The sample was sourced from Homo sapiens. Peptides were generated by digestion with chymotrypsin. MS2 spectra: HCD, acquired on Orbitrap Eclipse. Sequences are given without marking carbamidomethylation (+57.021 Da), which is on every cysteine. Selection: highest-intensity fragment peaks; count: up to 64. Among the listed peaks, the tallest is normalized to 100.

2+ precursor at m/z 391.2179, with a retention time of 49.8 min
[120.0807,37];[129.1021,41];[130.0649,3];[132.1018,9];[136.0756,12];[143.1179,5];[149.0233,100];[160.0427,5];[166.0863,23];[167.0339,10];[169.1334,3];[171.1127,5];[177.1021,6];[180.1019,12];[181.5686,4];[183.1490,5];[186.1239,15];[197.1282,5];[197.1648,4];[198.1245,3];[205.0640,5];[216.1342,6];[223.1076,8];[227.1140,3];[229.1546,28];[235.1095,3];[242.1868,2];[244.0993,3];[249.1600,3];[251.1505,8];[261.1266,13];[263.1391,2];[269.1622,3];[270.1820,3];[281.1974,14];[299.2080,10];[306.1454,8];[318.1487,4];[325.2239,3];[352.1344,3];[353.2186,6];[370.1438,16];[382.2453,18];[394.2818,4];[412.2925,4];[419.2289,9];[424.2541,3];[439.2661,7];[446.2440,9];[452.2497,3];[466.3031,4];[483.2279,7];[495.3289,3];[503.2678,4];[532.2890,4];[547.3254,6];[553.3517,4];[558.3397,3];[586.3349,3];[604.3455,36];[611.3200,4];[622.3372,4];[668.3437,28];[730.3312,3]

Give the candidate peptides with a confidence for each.
LGKLM[+15.9949]GF, probability 0.99

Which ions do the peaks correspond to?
[(166.0863, "y1+"), (223.1076, "y2+"), (370.1438, "y3+"), (483.2279, "y4+"), (611.3200, "y5+"), (668.3437, "y6+"), (171.1127, "b2+"), (299.2080, "b3+"), (412.2925, "b4+"), (306.1454, "y3-CH4SO+"), (352.1344, "y3-H2O+"), (419.2289, "y4-CH4SO+"), (547.3254, "y5-CH4SO+"), (604.3455, "y6-CH4SO+"), (281.1974, "b3-H2O+"), (394.2818, "b4-H2O+"), (495.3289, "b5-CH4SO+"), (143.1179, "a2+"), (318.1487, "int LM[+15.9949]G"), (446.2440, "int GKLM[+15.9949]"), (120.0807, "F immonium")]

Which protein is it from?
Endonuclease domain-containing 1 protein (ENDOD1, O94919), residues 328 to 334.

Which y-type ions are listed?
y1, y2, y3, y4, y5 and y6.